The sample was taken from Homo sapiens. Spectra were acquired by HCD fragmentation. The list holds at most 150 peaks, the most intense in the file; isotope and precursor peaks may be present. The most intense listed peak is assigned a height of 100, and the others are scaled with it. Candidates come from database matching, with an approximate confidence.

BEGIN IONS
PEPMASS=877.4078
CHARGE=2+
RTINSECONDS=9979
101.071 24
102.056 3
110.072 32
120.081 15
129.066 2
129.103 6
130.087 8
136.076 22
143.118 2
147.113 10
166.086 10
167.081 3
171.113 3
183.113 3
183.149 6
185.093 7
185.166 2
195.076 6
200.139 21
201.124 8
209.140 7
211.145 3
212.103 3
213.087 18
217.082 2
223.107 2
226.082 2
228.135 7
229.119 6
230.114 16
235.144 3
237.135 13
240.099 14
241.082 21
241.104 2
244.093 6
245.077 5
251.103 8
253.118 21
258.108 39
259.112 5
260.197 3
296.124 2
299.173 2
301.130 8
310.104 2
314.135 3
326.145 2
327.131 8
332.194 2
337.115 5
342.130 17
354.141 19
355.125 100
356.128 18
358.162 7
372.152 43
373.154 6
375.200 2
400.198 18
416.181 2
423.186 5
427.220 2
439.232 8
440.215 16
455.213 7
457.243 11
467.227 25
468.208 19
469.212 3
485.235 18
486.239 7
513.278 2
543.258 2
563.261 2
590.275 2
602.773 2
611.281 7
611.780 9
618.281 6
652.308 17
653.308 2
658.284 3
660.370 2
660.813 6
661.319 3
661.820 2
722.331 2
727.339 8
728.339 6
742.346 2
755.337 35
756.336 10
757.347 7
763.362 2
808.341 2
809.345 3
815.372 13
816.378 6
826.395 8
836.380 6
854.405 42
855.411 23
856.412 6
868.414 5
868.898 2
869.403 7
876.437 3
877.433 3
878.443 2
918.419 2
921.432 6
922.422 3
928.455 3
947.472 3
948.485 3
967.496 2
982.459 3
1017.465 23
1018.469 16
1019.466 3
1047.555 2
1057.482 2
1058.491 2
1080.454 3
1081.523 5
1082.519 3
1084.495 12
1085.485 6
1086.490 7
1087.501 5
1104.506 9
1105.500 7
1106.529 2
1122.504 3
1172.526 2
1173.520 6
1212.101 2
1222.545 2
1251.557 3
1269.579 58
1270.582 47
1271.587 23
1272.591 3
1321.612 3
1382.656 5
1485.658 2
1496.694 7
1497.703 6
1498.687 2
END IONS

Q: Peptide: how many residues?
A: Number of residues: 14.

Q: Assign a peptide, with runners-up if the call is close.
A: {"QENLPDEIYHVYSF": "confident, 99%"}

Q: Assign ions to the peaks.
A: 101.071: a1; 102.056: imm. E; 110.072: imm. H; 120.081: imm. F; 136.076: imm. Y; 166.086: y1; 183.149: internal-LP-CO; 185.093: internal-PD-CO; 200.139: internal-NL-CO; 209.140: internal-HV-CO; 211.145: internal-LP; 213.087: internal-PD; 217.082: internal-DE-CO; 223.107: internal-YS-CO; 226.082: internal-EN-H2O; 228.135: internal-NL; 230.114: a2; 237.135: internal-HV; 240.099: b2-H2O; 241.082: b2-NH3; 241.104: b2-H2O isotope; 244.093: internal-EN; 245.077: internal-DE; 251.103: internal-YS; 253.118: y2; 258.108: b2; 259.112: b2 isotope; 301.130: internal-YH; 342.130: internal-PDE; 354.141: b3-H2O; 355.125: b3-NH3; 356.128: b3-NH3 isotope; 358.162: internal-DEI; 372.152: b3; 373.154: b3 isotope; 400.198: internal-YHV; 416.181: y3; 440.215: internal-NLPD; 455.213: internal-LPDE; 457.243: a4; 467.227: b4-H2O; 468.208: b4-NH3; 469.212: b4-NH3 isotope; 485.235: b4; 486.239: b4 isotope; 513.278: internal-IYHV; 543.258: internal-EIYH; 563.261: internal-YHVY; 611.281: b10-H2O++; 611.780: b10-H2O++ isotope; 652.308: y5; 653.308: y5 isotope; 660.813: b11-H2O++; 661.319: b11-H2O++ isotope; 661.820: b11-H2O++ 2nd isotope; 742.346: b12-H2O++; 755.337: internal-PDEIYH; 756.336: internal-PDEIYH isotope; 808.341: b7-H2O; 815.372: y6; 816.378: y6 isotope; 868.898: parent-NH3++; 921.432: b8-H2O; 922.422: b8-NH3; 928.455: y7; 1084.495: b9-H2O; 1085.485: b9-NH3; 1086.490: b9-NH3 isotope; 1087.501: b9-NH3 2nd isotope; 1172.526: y9; 1222.545: b10-NH3; 1251.557: y10-H2O; 1269.579: y10; 1270.582: y10 isotope; 1271.587: y10 2nd isotope; 1272.591: y10 3rd isotope; 1321.612: b11-NH3; 1382.656: y11; 1496.694: y12; 1497.703: y12 isotope

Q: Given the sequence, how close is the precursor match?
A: theoretical_mz=877.4070; error=+0.9 ppm.